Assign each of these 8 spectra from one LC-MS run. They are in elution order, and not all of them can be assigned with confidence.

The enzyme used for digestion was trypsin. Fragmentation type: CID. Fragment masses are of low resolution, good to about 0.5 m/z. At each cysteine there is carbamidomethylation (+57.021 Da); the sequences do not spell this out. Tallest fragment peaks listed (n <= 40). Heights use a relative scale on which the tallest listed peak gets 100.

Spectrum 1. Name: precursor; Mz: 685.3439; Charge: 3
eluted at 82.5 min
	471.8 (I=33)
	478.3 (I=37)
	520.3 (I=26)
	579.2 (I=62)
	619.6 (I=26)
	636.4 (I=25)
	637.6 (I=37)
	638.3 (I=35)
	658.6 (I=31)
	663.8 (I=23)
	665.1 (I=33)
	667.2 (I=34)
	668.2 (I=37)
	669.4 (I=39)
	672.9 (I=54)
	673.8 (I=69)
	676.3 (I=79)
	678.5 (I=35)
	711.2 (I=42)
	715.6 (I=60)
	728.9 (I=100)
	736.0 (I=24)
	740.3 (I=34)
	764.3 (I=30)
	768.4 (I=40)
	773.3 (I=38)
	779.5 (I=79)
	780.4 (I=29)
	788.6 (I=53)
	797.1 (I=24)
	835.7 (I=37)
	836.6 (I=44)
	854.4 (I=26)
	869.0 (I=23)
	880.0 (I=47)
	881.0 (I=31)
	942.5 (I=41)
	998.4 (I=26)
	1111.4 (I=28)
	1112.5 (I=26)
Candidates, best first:
  LYEDNEYALYTVTLFAK via the M+1 peak	probable
What each peak is:
	471.8 (I=33) (y8^2+)
	478.3 (I=37) (y4)
	520.3 (I=26) (unassigned)
	579.2 (I=62) (y5)
	619.6 (I=26) (unassigned)
	636.4 (I=25) (y11-18^2+)
	637.6 (I=37) (b10^2+)
	638.3 (I=35) (unassigned)
	658.6 (I=31) (unassigned)
	663.8 (I=23) (unassigned)
	665.1 (I=33) (unassigned)
	667.2 (I=34) (unassigned)
	668.2 (I=37) (unassigned)
	669.4 (I=39) (unassigned)
	672.9 (I=54) (unassigned)
	673.8 (I=69) (unassigned)
	676.3 (I=79) (unassigned)
	678.5 (I=35) (y6)
	711.2 (I=42) (unassigned)
	715.6 (I=60) (unassigned)
	728.9 (I=100) (b12-18^2+)
	736.0 (I=24) (unassigned)
	740.3 (I=34) (unassigned)
	764.3 (I=30) (b6)
	768.4 (I=40) (unassigned)
	773.3 (I=38) (unassigned)
	779.5 (I=79) (y7)
	780.4 (I=29) (y7 isotope)
	788.6 (I=53) (b13^2+)
	797.1 (I=24) (unassigned)
	835.7 (I=37) (unassigned)
	836.6 (I=44) (unassigned)
	854.4 (I=26) (unassigned)
	869.0 (I=23) (unassigned)
	880.0 (I=47) (unassigned)
	881.0 (I=31) (unassigned)
	942.5 (I=41) (y8)
	998.4 (I=26) (b8)
	1111.4 (I=28) (b9)
	1112.5 (I=26) (unassigned)

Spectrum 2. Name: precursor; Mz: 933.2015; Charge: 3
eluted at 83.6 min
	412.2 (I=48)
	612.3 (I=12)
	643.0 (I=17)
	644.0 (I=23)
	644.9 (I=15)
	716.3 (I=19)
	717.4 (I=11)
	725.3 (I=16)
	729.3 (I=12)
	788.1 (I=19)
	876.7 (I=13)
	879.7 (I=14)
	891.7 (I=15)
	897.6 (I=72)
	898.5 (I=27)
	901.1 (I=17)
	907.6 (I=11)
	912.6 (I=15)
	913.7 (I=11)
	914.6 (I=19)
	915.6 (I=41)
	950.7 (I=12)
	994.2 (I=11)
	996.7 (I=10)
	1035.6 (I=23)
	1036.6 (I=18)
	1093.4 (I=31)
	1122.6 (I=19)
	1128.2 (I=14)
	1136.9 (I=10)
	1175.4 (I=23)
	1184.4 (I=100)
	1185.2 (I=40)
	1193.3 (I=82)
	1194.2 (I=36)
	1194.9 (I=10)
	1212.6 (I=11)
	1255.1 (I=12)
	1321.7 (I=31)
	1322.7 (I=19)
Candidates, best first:
  LGVPTTIHSLGGAASLPDLVTALSLPPAK via the M+1 peak	probable
What each peak is:
	412.2 (I=48) (y4)
	612.3 (I=12) (y6)
	643.0 (I=17) (unassigned)
	644.0 (I=23) (unassigned)
	644.9 (I=15) (unassigned)
	716.3 (I=19) (unassigned)
	717.4 (I=11) (unassigned)
	725.3 (I=16) (y7)
	729.3 (I=12) (b16-18^2+)
	788.1 (I=19) (y16-18^2+)
	876.7 (I=13) (unassigned)
	879.7 (I=14) (unassigned)
	891.7 (I=15) (unassigned)
	897.6 (I=72) (y9)
	898.5 (I=27) (y9 isotope)
	901.1 (I=17) (b19^2+)
	907.6 (I=11) (unassigned)
	912.6 (I=15) (unassigned)
	913.7 (I=11) (unassigned)
	914.6 (I=19) (unassigned)
	915.6 (I=41) (unassigned)
	950.7 (I=12) (b20^2+)
	994.2 (I=11) (unassigned)
	996.7 (I=10) (y10)
	1035.6 (I=23) (unassigned)
	1036.6 (I=18) (unassigned)
	1093.4 (I=31) (b23^2+)
	1122.6 (I=19) (unassigned)
	1128.2 (I=14) (unassigned)
	1136.9 (I=10) (b24^2+)
	1175.4 (I=23) (unassigned)
	1184.4 (I=100) (b25-18^2+)
	1185.2 (I=40) (unassigned)
	1193.3 (I=82) (b25^2+)
	1194.2 (I=36) (unassigned)
	1194.9 (I=10) (unassigned)
	1212.6 (I=11) (unassigned)
	1255.1 (I=12) (y26-18^2+)
	1321.7 (I=31) (y13)
	1322.7 (I=19) (y13 isotope)

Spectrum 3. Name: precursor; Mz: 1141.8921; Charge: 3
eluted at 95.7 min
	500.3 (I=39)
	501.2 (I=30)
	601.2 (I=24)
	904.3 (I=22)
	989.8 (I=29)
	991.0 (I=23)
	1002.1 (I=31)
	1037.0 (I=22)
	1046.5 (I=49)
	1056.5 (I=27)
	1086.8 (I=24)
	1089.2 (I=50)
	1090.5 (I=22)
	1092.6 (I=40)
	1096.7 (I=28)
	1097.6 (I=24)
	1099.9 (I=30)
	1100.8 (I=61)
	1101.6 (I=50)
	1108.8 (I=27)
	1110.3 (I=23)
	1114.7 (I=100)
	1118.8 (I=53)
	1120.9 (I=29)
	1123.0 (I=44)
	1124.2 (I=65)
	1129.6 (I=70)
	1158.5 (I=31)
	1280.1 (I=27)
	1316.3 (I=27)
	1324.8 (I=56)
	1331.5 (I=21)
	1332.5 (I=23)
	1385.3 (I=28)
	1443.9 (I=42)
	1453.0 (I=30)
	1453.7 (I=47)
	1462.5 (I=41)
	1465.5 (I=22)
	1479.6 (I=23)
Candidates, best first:
  VPFEFYGTN(deam)YIFSVNQALLEGQESSTPLDR via the M+1 peak	uncertain
  VPFEFYGTNYIFSVNQALLEGQESSTPLDR via the M+2 peak	outside chance
  VPFEFYGTNYIFSVN(deam)QALLEGQESSTPLDR via the M+1 peak	outside chance
The extra dalton could be deamidation or an isotope peak.
What each peak is (top candidate):
	500.3 (I=39) (y4)
	501.2 (I=30) (unassigned)
	601.2 (I=24) (y5)
	904.3 (I=22) (y8)
	989.8 (I=29) (b17^2+)
	991.0 (I=23) (unassigned)
	1002.1 (I=31) (unassigned)
	1037.0 (I=22) (y19-18^2+)
	1046.5 (I=49) (b18^2+ or y19^2+)
	1056.5 (I=27) (b9)
	1086.8 (I=24) (unassigned)
	1089.2 (I=50) (y10)
	1090.5 (I=22) (unassigned)
	1092.6 (I=40) (unassigned)
	1096.7 (I=28) (unassigned)
	1097.6 (I=24) (unassigned)
	1099.9 (I=30) (unassigned)
	1100.8 (I=61) (unassigned)
	1101.6 (I=50) (unassigned)
	1108.8 (I=27) (unassigned)
	1110.3 (I=23) (unassigned)
	1114.7 (I=100) (unassigned)
	1118.8 (I=53) (unassigned)
	1120.9 (I=29) (unassigned)
	1123.0 (I=44) (unassigned)
	1124.2 (I=65) (unassigned)
	1129.6 (I=70) (unassigned)
	1158.5 (I=31) (b20-18^2+)
	1280.1 (I=27) (unassigned)
	1316.3 (I=27) (unassigned)
	1324.8 (I=56) (b23^2+)
	1331.5 (I=21) (y12)
	1332.5 (I=23) (b11)
	1385.3 (I=28) (unassigned)
	1443.9 (I=42) (unassigned)
	1453.0 (I=30) (unassigned)
	1453.7 (I=47) (unassigned)
	1462.5 (I=41) (b26^2+)
	1465.5 (I=22) (unassigned)
	1479.6 (I=23) (b12)

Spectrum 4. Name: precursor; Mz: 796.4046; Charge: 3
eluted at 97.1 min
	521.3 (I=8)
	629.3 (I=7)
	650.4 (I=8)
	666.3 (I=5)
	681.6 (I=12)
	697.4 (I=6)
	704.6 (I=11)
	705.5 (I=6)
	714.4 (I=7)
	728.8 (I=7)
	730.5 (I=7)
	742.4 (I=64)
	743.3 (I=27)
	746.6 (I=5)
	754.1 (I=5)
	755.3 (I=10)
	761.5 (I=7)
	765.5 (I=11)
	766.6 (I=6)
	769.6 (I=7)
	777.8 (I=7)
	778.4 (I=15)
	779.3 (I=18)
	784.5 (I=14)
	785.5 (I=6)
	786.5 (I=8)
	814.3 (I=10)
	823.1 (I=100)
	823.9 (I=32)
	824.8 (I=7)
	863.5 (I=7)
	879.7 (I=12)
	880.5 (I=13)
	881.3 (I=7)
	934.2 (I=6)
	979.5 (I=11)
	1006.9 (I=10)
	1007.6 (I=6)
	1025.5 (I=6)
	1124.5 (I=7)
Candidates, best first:
  WVDEVIPDAPWVVTEEFLNK via the M+1 peak	probable
What each peak is:
	521.3 (I=8) (y4)
	629.3 (I=7) (b5)
	650.4 (I=8) (y5)
	666.3 (I=5) (unassigned)
	681.6 (I=12) (y11^2+)
	697.4 (I=6) (unassigned)
	704.6 (I=11) (b12^2+)
	705.5 (I=6) (unassigned)
	714.4 (I=7) (unassigned)
	728.8 (I=7) (unassigned)
	730.5 (I=7) (unassigned)
	742.4 (I=64) (b6)
	743.3 (I=27) (b6 isotope)
	746.6 (I=5) (unassigned)
	754.1 (I=5) (unassigned)
	755.3 (I=10) (unassigned)
	761.5 (I=7) (y6-18)
	765.5 (I=11) (y13-18^2+)
	766.6 (I=6) (unassigned)
	769.6 (I=7) (unassigned)
	777.8 (I=7) (unassigned)
	778.4 (I=15) (unassigned)
	779.3 (I=18) (y6)
	784.5 (I=14) (unassigned)
	785.5 (I=6) (unassigned)
	786.5 (I=8) (unassigned)
	814.3 (I=10) (unassigned)
	823.1 (I=100) (y14^2+)
	823.9 (I=32) (unassigned)
	824.8 (I=7) (unassigned)
	863.5 (I=7) (unassigned)
	879.7 (I=12) (y15^2+)
	880.5 (I=13) (y7)
	881.3 (I=7) (y7 isotope)
	934.2 (I=6) (unassigned)
	979.5 (I=11) (y8)
	1006.9 (I=10) (b17^2+)
	1007.6 (I=6) (unassigned)
	1025.5 (I=6) (b9)
	1124.5 (I=7) (unassigned)

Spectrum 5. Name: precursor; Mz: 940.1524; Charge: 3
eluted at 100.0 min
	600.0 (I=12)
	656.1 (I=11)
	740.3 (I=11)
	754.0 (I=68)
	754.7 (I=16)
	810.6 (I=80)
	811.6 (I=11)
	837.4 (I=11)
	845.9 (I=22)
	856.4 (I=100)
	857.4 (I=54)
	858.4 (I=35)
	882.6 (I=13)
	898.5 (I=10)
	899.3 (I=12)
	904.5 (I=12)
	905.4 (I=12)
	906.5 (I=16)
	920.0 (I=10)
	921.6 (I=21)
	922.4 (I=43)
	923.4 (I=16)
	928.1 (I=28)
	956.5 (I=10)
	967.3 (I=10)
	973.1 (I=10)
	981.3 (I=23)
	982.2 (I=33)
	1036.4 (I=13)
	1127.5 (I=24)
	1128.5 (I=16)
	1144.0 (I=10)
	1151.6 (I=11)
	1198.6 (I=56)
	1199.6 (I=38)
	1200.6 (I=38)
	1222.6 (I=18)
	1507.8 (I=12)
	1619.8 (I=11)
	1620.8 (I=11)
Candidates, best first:
  ALFNFGDSLADAGNLIAN(deam)GVPDILATAR via the M+1 peak	probable
What each peak is:
	600.0 (I=12) (y12^2+)
	656.1 (I=11) (unassigned)
	740.3 (I=11) (unassigned)
	754.0 (I=68) (b15^2+)
	754.7 (I=16) (unassigned)
	810.6 (I=80) (b16^2+)
	811.6 (I=11) (unassigned)
	837.4 (I=11) (unassigned)
	845.9 (I=22) (b17^2+)
	856.4 (I=100) (y8)
	857.4 (I=54) (y8 isotope)
	858.4 (I=35) (unassigned)
	882.6 (I=13) (y18-18^2+)
	898.5 (I=10) (unassigned)
	899.3 (I=12) (unassigned)
	904.5 (I=12) (unassigned)
	905.4 (I=12) (unassigned)
	906.5 (I=16) (unassigned)
	920.0 (I=10) (unassigned)
	921.6 (I=21) (unassigned)
	922.4 (I=43) (unassigned)
	923.4 (I=16) (unassigned)
	928.1 (I=28) (unassigned)
	956.5 (I=10) (unassigned)
	967.3 (I=10) (unassigned)
	973.1 (I=10) (unassigned)
	981.3 (I=23) (b20^2+)
	982.2 (I=33) (unassigned)
	1036.4 (I=13) (b10)
	1127.5 (I=24) (y11)
	1128.5 (I=16) (y11 isotope)
	1144.0 (I=10) (b23^2+)
	1151.6 (I=11) (b11)
	1198.6 (I=56) (y12)
	1199.6 (I=38) (y12 isotope)
	1200.6 (I=38) (unassigned)
	1222.6 (I=18) (b12)
	1507.8 (I=12) (unassigned)
	1619.8 (I=11) (b16)
	1620.8 (I=11) (b16 isotope)

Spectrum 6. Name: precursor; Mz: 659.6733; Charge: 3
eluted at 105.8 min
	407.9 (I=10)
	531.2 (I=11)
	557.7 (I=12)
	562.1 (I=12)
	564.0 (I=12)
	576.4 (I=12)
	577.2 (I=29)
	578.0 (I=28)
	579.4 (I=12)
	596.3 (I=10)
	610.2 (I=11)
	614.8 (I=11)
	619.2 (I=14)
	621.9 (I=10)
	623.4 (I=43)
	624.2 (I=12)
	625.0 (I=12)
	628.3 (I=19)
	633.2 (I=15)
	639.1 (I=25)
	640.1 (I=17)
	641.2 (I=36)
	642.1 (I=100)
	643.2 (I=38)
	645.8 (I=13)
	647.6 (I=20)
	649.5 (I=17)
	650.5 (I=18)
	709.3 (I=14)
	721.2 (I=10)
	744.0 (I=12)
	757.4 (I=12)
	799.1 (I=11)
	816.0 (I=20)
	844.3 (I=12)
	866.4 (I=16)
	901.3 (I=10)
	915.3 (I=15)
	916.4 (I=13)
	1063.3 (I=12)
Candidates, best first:
  DMVDVLLQFASDPGLEVK via the M+1 peak	probable
What each peak is:
	407.9 (I=10) (unassigned)
	531.2 (I=11) (b9^2+)
	557.7 (I=12) (b10-18^2+)
	562.1 (I=12) (unassigned)
	564.0 (I=12) (unassigned)
	576.4 (I=12) (unassigned)
	577.2 (I=29) (unassigned)
	578.0 (I=28) (unassigned)
	579.4 (I=12) (unassigned)
	596.3 (I=10) (unassigned)
	610.2 (I=11) (b11^2+)
	614.8 (I=11) (unassigned)
	619.2 (I=14) (unassigned)
	621.9 (I=10) (unassigned)
	623.4 (I=43) (unassigned)
	624.2 (I=12) (unassigned)
	625.0 (I=12) (unassigned)
	628.3 (I=19) (unassigned)
	633.2 (I=15) (unassigned)
	639.1 (I=25) (unassigned)
	640.1 (I=17) (unassigned)
	641.2 (I=36) (unassigned)
	642.1 (I=100) (y6)
	643.2 (I=38) (y6 isotope)
	645.8 (I=13) (unassigned)
	647.6 (I=20) (unassigned)
	649.5 (I=17) (unassigned)
	650.5 (I=18) (unassigned)
	709.3 (I=14) (y13^2+)
	721.2 (I=10) (unassigned)
	744.0 (I=12) (unassigned)
	757.4 (I=12) (y7)
	799.1 (I=11) (unassigned)
	816.0 (I=20) (y15^2+)
	844.3 (I=12) (y8)
	866.4 (I=16) (unassigned)
	901.3 (I=10) (unassigned)
	915.3 (I=15) (y9 or b17^2+)
	916.4 (I=13) (unassigned)
	1063.3 (I=12) (unassigned)

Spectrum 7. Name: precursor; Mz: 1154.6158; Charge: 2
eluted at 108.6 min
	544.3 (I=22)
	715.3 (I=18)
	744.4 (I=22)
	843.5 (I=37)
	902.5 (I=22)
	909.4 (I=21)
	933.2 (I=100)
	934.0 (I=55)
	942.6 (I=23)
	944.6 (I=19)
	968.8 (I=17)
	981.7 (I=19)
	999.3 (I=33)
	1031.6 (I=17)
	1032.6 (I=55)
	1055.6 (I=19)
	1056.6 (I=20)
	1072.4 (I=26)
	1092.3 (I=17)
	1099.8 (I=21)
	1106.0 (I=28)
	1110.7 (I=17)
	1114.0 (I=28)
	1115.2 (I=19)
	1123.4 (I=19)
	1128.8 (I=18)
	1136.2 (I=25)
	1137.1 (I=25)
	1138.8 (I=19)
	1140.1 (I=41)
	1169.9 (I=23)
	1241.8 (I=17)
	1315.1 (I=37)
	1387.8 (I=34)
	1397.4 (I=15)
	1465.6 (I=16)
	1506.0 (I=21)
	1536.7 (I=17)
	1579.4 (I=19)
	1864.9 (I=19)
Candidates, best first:
  LITTDDNFFANLVVEAVQAVK via the M+1 peak	probable
What each peak is:
	544.3 (I=22) (b5 or y5)
	715.3 (I=18) (unassigned)
	744.4 (I=22) (y7)
	843.5 (I=37) (y8)
	902.5 (I=22) (b8-18)
	909.4 (I=21) (unassigned)
	933.2 (I=100) (unassigned)
	934.0 (I=55) (unassigned)
	942.6 (I=23) (y9)
	944.6 (I=19) (unassigned)
	968.8 (I=17) (unassigned)
	981.7 (I=19) (y18-18^2+)
	999.3 (I=33) (unassigned)
	1031.6 (I=17) (unassigned)
	1032.6 (I=55) (unassigned)
	1055.6 (I=19) (y10)
	1056.6 (I=20) (unassigned)
	1072.4 (I=26) (unassigned)
	1092.3 (I=17) (unassigned)
	1099.8 (I=21) (unassigned)
	1106.0 (I=28) (unassigned)
	1110.7 (I=17) (unassigned)
	1114.0 (I=28) (unassigned)
	1115.2 (I=19) (unassigned)
	1123.4 (I=19) (unassigned)
	1128.8 (I=18) (unassigned)
	1136.2 (I=25) (unassigned)
	1137.1 (I=25) (unassigned)
	1138.8 (I=19) (unassigned)
	1140.1 (I=41) (unassigned)
	1169.9 (I=23) (y11)
	1241.8 (I=17) (unassigned)
	1315.1 (I=37) (unassigned)
	1387.8 (I=34) (y13)
	1397.4 (I=15) (unassigned)
	1465.6 (I=16) (unassigned)
	1506.0 (I=21) (unassigned)
	1536.7 (I=17) (unassigned)
	1579.4 (I=19) (unassigned)
	1864.9 (I=19) (unassigned)

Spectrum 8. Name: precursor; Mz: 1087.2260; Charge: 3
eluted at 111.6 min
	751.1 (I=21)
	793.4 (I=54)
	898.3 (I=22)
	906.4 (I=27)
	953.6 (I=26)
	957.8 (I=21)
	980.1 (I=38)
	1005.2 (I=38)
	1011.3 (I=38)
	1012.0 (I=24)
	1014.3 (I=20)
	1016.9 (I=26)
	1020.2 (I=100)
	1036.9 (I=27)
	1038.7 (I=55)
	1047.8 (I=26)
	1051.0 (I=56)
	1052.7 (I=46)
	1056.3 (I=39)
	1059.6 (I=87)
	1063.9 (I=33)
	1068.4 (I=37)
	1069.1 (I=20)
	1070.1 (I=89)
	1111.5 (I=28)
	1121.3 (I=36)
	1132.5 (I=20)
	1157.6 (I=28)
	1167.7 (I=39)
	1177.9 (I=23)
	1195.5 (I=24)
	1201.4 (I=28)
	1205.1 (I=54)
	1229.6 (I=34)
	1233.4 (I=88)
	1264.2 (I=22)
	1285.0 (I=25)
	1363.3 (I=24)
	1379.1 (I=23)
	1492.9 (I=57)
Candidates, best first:
  LPEVDVESPQWSEALATDAISLIYQNLQK via the M+2 peak	uncertain
What each peak is:
	751.1 (I=21) (unassigned)
	793.4 (I=54) (y6)
	898.3 (I=22) (unassigned)
	906.4 (I=27) (y7)
	953.6 (I=26) (unassigned)
	957.8 (I=21) (unassigned)
	980.1 (I=38) (unassigned)
	1005.2 (I=38) (unassigned)
	1011.3 (I=38) (unassigned)
	1012.0 (I=24) (unassigned)
	1014.3 (I=20) (unassigned)
	1016.9 (I=26) (unassigned)
	1020.2 (I=100) (b19^2+)
	1036.9 (I=27) (unassigned)
	1038.7 (I=55) (unassigned)
	1047.8 (I=26) (unassigned)
	1051.0 (I=56) (unassigned)
	1052.7 (I=46) (unassigned)
	1056.3 (I=39) (unassigned)
	1059.6 (I=87) (unassigned)
	1063.9 (I=33) (unassigned)
	1068.4 (I=37) (unassigned)
	1069.1 (I=20) (unassigned)
	1070.1 (I=89) (unassigned)
	1111.5 (I=28) (unassigned)
	1121.3 (I=36) (unassigned)
	1132.5 (I=20) (unassigned)
	1157.6 (I=28) (unassigned)
	1167.7 (I=39) (b22-18^2+)
	1177.9 (I=23) (unassigned)
	1195.5 (I=24) (y21^2+)
	1201.4 (I=28) (unassigned)
	1205.1 (I=54) (unassigned)
	1229.6 (I=34) (unassigned)
	1233.4 (I=88) (b23^2+)
	1264.2 (I=22) (unassigned)
	1285.0 (I=25) (unassigned)
	1363.3 (I=24) (unassigned)
	1379.1 (I=23) (b25^2+)
	1492.9 (I=57) (unassigned)